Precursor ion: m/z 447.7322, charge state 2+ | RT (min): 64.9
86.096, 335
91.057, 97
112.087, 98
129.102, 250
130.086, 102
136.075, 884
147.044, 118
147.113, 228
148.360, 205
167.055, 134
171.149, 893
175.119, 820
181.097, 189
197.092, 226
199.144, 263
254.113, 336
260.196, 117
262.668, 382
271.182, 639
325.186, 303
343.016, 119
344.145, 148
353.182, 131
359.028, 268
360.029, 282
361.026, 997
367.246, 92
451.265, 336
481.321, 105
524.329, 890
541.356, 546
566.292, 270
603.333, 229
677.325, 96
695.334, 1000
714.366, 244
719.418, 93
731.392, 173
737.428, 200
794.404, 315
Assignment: YQDDLIK 98%
Mods: none; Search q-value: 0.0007; Precursor neutral mass: 893.450 Da; Stretches of unproven order: D3-L5
Marked peaks: 86.096: imm(L/I); 129.102: y1-H2O; 130.086: y1-NH3; 136.075: imm(Y); 147.113: y1; 260.196: y2; 603.333: y5; 714.366: y6-NH3; 731.392: y6

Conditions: Sample details: organism: Saccharomyces cerevisiae. Protease used: trypsin. The data were collected using HCD fragmentation.